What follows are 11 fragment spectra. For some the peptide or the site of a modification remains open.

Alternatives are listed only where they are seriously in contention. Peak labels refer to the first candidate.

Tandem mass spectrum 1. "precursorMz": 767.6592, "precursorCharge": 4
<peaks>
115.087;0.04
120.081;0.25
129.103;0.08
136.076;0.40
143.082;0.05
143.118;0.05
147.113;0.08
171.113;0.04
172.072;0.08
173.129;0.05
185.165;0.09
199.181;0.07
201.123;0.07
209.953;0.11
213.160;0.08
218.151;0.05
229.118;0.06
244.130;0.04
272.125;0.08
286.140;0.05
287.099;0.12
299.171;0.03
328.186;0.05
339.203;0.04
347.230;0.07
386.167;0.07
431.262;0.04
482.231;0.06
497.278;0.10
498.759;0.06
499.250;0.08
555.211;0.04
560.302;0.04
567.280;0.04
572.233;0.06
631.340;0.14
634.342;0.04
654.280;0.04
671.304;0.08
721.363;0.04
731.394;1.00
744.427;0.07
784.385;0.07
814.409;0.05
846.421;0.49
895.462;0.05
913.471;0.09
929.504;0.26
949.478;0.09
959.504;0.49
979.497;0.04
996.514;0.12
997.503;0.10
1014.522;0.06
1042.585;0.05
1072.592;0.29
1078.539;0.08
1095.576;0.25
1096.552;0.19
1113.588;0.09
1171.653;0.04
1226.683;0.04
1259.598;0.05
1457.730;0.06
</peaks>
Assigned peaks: 147.113 is y1 +K; 347.230 is y3 +TV; 634.342 is y6 +SAE; 731.394 is y7 +P; 846.421 is y8 +D; 959.504 is y9 +I; 1072.592 is y10 +I; 1171.653 is y11 +V; 143.082 is b2 +AA; 244.130 is b3 +T; 814.409 is b9; 913.471 is b10 +V; 1014.522 is b11 +T; 1113.588 is b12 +V; 1226.683 is b13 +I; 129.103 is y1-H2O; 497.278 is b6-H2O; 895.462 is b10-H2O; 996.514 is b11-H2O; 997.503 is b11-NH3; 1095.576 is b12-H2O; 1096.552 is b12-NH3; 115.087 is a2; 143.118 is internal-GI-CO; 171.113 is internal-GI; 172.072 is internal-NG; 173.129 is internal-VT-CO; 185.165 is internal-VI-CO; 201.123 is internal-VT; 213.160 is internal-VI; 229.118 is internal-ID; 272.125 is internal-VDG; 286.140 is internal-DGI; 287.099 is internal-NGD; 328.186 is internal-IVD; 386.167 is internal-NGDV
Candidate: AATGTIQNGVTVIVDGINGDVIIDPSAETVK
Estimated confidence: 0.99
Calculated mass: 3066.6085 Da
Intensity explained: 66%
Backbone bonds with an ion: 15 of 30
Source protein: Phosphoenolpyruvate-protein phosphotransferase (ptsI, P08838)
Protein's organism: Bacillus subtilis

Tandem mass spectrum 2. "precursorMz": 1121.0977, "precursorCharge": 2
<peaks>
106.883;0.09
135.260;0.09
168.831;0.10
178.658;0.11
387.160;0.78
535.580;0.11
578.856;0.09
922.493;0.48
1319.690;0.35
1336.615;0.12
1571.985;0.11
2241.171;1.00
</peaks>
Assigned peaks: 922.493 is y8; 387.160 is b3 +RDD; 1319.690 is b12
Candidate: RDDQPIGVIPIDSIYTPVSR
Estimated confidence: 0.60

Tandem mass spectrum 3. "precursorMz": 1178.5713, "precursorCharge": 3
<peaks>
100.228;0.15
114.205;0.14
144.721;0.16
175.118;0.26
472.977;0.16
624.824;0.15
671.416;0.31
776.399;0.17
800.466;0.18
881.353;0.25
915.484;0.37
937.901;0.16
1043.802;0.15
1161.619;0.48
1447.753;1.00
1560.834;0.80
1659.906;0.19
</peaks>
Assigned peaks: 175.118 is y1 +R; 671.416 is y6; 800.466 is y7 +E; 915.484 is y8 +D; 1161.619 is y10 +FV; 1447.753 is y13 +SQA; 1560.834 is y14 +I; 1659.906 is y15 +V; 881.353 is b16²⁺; 937.901 is b17²⁺ +L
Candidate: SAIANAEHNYEM(ox)DANNLVISQAFVDEGPTLKR
Estimated confidence: 0.90
Calculated mass: 3532.6893 Da
Intensity explained: 79%
Backbone bonds with an ion: 9 of 31
Source protein: Large ribosomal subunit protein uL22 (rplV, P42060)
Protein's organism: Bacillus subtilis

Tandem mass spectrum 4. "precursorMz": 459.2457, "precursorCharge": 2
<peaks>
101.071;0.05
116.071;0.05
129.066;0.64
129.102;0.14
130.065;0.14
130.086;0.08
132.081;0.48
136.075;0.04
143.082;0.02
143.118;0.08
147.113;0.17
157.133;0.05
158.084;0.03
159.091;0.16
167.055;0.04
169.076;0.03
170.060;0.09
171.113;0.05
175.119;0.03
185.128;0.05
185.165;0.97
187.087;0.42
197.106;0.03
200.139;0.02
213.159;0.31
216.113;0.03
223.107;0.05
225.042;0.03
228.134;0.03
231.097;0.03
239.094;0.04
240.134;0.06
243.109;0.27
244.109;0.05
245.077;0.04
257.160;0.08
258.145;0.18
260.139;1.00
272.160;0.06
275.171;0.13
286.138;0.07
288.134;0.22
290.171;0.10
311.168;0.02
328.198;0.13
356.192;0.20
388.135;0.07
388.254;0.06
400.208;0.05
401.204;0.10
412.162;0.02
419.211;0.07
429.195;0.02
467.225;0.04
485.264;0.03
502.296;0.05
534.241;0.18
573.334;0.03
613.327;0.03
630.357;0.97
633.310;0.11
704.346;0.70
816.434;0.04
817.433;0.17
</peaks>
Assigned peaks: 147.113 is y1 +K; 275.171 is y2 +Q; 388.254 is y3 +L; 502.296 is y4 +N; 573.334 is y5 +A; 630.357 is y6 +G; 816.434 is y7 +W; 288.134 is b2 +TW; 129.102 is y1-H2O; 130.086 is y1-NH3; 257.160 is y2-H2O; 258.145 is y2-NH3; 613.327 is y6-NH3; 400.208 is y7-NH3²⁺; 260.139 is a2; 243.109 is internal-GAN; 356.192 is internal-NLQ; 101.071 is immonium Q; 159.091 is immonium W
Candidate: TWGANLQK
Estimated confidence: 0.99
Calculated mass: 916.4767 Da
Intensity explained: 40%
Backbone bonds with an ion: 7 of 7
Source protein: Large ribosomal subunit protein bL28 (rpmB, P37807)
Protein's organism: Bacillus subtilis

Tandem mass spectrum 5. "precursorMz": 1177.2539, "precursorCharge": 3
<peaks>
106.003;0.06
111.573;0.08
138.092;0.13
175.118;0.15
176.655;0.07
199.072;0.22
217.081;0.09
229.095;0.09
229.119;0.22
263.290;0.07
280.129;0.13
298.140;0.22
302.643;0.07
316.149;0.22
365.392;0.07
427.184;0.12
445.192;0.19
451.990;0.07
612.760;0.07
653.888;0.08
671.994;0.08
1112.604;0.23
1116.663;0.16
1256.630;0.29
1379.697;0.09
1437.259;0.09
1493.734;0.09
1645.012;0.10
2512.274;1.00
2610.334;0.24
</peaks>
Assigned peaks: 175.118 is y1 +R; 2512.274 is y21; 1256.630 is y21²⁺; 1379.697 is y23²⁺ +FV; 1493.734 is y25²⁺ +NN; 217.081 is b2 +ES; 316.149 is b3 +V; 445.192 is b4 +E; 199.072 is b2-H2O; 298.140 is b3-H2O; 427.184 is b4-H2O; 229.119 is internal-VE
Candidate: ESVEVNNFVPEYLTFDAEKLEGTFTRLPER
Estimated confidence: 0.60

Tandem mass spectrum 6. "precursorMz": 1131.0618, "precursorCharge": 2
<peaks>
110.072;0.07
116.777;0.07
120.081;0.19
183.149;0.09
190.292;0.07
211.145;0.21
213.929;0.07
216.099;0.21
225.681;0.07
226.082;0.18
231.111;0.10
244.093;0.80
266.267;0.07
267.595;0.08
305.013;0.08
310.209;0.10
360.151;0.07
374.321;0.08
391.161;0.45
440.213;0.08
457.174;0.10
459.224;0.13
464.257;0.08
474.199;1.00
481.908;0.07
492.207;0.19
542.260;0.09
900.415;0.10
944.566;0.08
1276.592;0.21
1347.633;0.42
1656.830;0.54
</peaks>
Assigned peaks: 464.257 is y4; 900.415 is y8; 1276.592 is y11 +YNV; 1347.633 is y12 +A; 1656.830 is y15 +PLV; 244.093 is b2 +NE; 391.161 is b3 +F; 492.207 is b4 +T; 226.082 is b2-H2O; 474.199 is b4-H2O; 216.099 is a2; 183.149 is internal-LP-CO; 211.145 is internal-LP; 120.081 is immonium F
Candidate: NEFTLPLVAYNVSGEYSMVK
Estimated confidence: 0.90
Calculated mass: 2260.1086 Da
Intensity explained: 76%
Backbone bonds with an ion: 8 of 19
Source protein: Delta-aminolevulinic acid dehydratase (hemB, P30950)
Protein's organism: Bacillus subtilis

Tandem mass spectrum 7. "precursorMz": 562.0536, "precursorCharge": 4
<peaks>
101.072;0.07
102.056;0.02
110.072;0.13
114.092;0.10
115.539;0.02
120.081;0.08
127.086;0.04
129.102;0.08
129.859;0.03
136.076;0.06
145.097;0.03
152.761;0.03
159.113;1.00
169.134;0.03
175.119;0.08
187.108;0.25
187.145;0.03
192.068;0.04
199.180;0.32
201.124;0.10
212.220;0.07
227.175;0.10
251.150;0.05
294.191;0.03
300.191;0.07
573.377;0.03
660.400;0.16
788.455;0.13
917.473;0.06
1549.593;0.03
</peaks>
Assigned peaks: 175.119 is y1 +R; 573.377 is y5; 660.400 is y6 +S; 788.455 is y7 +Q; 187.108 is b2 +SV; 300.191 is b3 +L; 159.113 is a2; 199.180 is internal-LL-CO; 201.124 is internal-SL; 227.175 is internal-LL; 101.072 is immonium Q; 110.072 is immonium H; 120.081 is immonium F
Candidate: SVLLTDTTFRDAHQSLLATR
Estimated confidence: 0.90
Calculated mass: 2244.1862 Da
Intensity explained: 77%
Backbone bonds with an ion: 6 of 19
Source protein: Pyruvate carboxylase (pyc, Q9KWU4)
Protein's organism: Bacillus subtilis

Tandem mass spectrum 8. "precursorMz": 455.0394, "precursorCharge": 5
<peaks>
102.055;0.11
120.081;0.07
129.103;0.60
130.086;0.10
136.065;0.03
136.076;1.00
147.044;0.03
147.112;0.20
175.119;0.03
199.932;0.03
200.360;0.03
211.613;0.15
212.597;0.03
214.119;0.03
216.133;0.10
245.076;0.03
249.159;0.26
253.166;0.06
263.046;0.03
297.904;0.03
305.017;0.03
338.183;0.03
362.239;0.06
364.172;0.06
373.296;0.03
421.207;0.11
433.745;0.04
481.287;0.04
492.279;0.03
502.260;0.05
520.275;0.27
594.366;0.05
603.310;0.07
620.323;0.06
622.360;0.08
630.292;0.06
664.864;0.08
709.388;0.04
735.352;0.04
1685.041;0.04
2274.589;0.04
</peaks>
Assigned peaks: 147.112 is y1 +K; 362.239 is y3 +SK; 620.323 is y5 +EE; 735.352 is y6 +D; 664.864 is y11²⁺; 421.207 is b3 +KYE; 520.275 is b4 +V; 129.103 is y1-H2O; 130.086 is y1-NH3; 502.260 is b4-H2O; 603.310 is b5-CH4SO; 492.279 is a4; 216.133 is internal-SK; 245.076 is internal-DE; 481.287 is internal-IRPN; 102.055 is immonium E; 136.076 is immonium Y
Candidate: KYEVM(ox)YIIRPNIDEESKK
Estimated confidence: 0.90
Calculated mass: 2270.1617 Da
Intensity explained: 69%
Backbone bonds with an ion: 7 of 17
Source protein: Small ribosomal subunit protein bS6 (rpsF, P21468)
Protein's organism: Bacillus subtilis

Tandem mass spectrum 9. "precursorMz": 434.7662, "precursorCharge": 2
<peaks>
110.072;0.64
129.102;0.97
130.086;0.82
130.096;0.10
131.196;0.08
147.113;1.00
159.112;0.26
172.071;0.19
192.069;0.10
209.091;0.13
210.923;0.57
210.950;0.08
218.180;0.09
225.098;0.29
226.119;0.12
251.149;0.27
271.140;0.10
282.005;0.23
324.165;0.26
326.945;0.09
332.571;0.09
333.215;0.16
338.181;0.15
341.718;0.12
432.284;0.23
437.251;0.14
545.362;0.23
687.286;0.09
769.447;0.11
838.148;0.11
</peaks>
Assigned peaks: 147.113 is y1 +K; 333.215 is y3 +SV; 432.284 is y4 +V; 545.362 is y5 +L; 341.718 is y6²⁺ +H; 769.447 is y7 +S; 324.165 is b3 +VSH; 437.251 is b4 +L; 129.102 is y1-H2O; 130.086 is y1-NH3; 159.112 is a2; 225.098 is internal-SH; 251.149 is internal-HL; 338.181 is internal-SHL; 110.072 is immonium H
Candidate: VSHLVSVK
Estimated confidence: 0.99
Calculated mass: 867.5178 Da
Intensity explained: 72%
Backbone bonds with an ion: 6 of 7
Source protein: Large ribosomal subunit protein uL30 (rpmD, P19947)
Protein's organism: Bacillus subtilis

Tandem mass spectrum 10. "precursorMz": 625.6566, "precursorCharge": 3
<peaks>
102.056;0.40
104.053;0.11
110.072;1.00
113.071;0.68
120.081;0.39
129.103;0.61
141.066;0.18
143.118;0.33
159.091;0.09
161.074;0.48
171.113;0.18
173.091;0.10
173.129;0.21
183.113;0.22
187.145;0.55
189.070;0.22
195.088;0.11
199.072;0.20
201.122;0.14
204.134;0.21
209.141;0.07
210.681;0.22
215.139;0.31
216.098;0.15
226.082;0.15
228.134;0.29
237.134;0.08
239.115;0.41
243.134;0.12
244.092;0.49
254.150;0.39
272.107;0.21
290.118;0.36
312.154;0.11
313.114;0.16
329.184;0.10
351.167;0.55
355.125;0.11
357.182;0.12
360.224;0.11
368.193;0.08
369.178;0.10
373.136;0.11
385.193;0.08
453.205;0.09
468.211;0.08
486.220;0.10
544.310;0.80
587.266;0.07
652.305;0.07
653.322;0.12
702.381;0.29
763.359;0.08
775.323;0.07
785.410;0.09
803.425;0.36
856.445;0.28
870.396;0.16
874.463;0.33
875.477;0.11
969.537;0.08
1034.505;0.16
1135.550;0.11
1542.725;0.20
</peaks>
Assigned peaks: 204.134 is y2 +GK; 360.224 is y4 +GV; 544.310 is y6 +PS; 702.381 is y8 +GT; 803.425 is y9 +T; 874.463 is y10 +A; 189.070 is b2 +GM; 290.118 is b3 +T; 775.323 is b8; 129.103 is y1-H2O; 785.410 is y9-H2O; 856.445 is y10-H2O; 969.537 is y11-H2O; 272.107 is b3-H2O; 385.193 is b4-H2O; 870.396 is b9-H2O; 161.074 is a2; 244.092 is internal-AGD; 373.136 is internal-EAGD; 102.056 is immonium E; 104.053 is immonium M
Candidate: GMTLEAGDIIATGTPSGVGK
Estimated confidence: 0.90
Calculated mass: 1873.9455 Da
Intensity explained: 39%
Backbone bonds with an ion: 9 of 19
Source protein: Oxaloacetate tautomerase YisK (yisK, O06724)
Protein's organism: Bacillus subtilis

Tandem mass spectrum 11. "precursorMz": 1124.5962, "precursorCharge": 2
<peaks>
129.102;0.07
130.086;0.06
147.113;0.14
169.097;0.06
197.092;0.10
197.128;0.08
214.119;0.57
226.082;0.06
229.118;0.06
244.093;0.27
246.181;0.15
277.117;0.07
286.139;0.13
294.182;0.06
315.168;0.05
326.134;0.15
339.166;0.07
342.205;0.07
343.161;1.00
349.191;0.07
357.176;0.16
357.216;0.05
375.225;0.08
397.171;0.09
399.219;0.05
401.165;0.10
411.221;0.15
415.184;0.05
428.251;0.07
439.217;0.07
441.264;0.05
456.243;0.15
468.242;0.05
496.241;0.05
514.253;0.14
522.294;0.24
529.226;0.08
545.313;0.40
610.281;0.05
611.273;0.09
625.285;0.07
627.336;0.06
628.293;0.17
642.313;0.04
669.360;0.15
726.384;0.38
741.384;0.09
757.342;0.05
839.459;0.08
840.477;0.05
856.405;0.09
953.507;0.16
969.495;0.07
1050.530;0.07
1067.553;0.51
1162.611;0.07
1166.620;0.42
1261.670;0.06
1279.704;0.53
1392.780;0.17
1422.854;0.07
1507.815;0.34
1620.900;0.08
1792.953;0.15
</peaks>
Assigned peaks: 147.113 is y1 +K; 246.181 is y2 +V; 375.225 is y3 +E; 522.294 is y4 +F; 669.360 is y5 +F; 726.384 is y6 +G; 839.459 is y7 +L; 953.507 is y8 +N; 1067.553 is y9 +N; 1166.620 is y10 +V; 1279.704 is y11 +L; 1392.780 is y12 +I; 1507.815 is y13 +D; 1620.900 is y14 +I; 1792.953 is y16 +GD; 214.119 is b2 +VN; 343.161 is b3 +E; 456.243 is b4 +I; 628.293 is b6 +GD; 741.384 is b7 +I; 856.405 is b8 +D; 969.495 is b9 +I; 129.102 is y1-H2O; 130.086 is y1-NH3; 357.216 is y3-H2O; 1050.530 is y9-NH3; 197.092 is b2-NH3; 326.134 is b3-NH3; 439.217 is b4-NH3; 496.241 is b5-NH3; 610.281 is b6-H2O; 611.273 is b6-NH3; 315.168 is a3; 428.251 is a4; 226.082 is internal-NE-H2O; 229.118 is internal-DI; 244.093 is internal-NE; 277.117 is internal-FE; 286.139 is internal-IGD; 339.166 is internal-NEI-H2O; 342.205 is internal-IDI; 357.176 is internal-NEI; 401.165 is internal-GDID; 415.184 is internal-EIGD
Candidate: VNEIGDIDILVNNLGFFEVK
Estimated confidence: 0.99
Calculated mass: 2247.1787 Da
Intensity explained: 82%
Backbone bonds with an ion: 17 of 19
Source protein: Uncharacterized oxidoreductase YvrD (yvrD, O34782)
Protein's organism: Bacillus subtilis

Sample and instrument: The biological source of the sample is Bacillus subtilis subsp. subtilis str. 168. The digest was prepared with trypsin. The data come from Q Exactive.